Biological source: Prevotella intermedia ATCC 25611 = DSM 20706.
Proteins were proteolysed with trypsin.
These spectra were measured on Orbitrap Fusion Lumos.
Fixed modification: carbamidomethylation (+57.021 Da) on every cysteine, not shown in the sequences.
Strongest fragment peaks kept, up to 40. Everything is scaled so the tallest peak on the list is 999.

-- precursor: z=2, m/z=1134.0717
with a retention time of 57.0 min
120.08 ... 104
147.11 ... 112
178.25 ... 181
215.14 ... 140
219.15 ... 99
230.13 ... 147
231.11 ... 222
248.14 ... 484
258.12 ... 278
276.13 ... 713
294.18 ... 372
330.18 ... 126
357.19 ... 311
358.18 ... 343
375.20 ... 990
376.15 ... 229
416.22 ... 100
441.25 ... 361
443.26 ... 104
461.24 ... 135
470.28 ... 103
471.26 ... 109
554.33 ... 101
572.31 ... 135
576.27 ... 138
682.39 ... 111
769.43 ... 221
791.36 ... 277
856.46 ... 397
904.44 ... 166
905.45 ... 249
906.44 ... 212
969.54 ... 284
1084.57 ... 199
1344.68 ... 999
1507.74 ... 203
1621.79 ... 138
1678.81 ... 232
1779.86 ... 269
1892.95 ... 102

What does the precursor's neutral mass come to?
2266.129 Da [(m/z − 1.00728) × 2].

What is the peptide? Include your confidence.
QFVLTGNYPYDISSQIFFK 99%

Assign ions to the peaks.
120.08	imm. F
147.11	y1
215.14	internal-LT
248.14	a2
258.12	b2-H2O
276.13	b2
294.18	y2
357.19	b3-H2O
358.18	b3-NH3
375.20	b3
376.15	internal-PYD
416.22	internal-ISSQ
441.25	y3
470.28	b4-H2O
471.26	b4-NH3
554.33	y4
572.31	b5-NH3
576.27	internal-PYDIS
682.39	y5
769.43	y6
856.46	y7
905.45	b8-H2O
906.44	b8-NH3
969.54	y8
1084.57	y9
1344.68	y11
1507.74	y12
1621.79	y13
1678.81	y14
1779.86	y15
1892.95	y16

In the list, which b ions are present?
b2 and b3.

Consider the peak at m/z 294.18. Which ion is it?
m/z 294.18 is y2: the last 2 residues (FK), charge 1+.

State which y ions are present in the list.
y1, y2, y3, y4, y5, y6, y7, y8, y9, y11, y12, y13, y14, y15 and y16.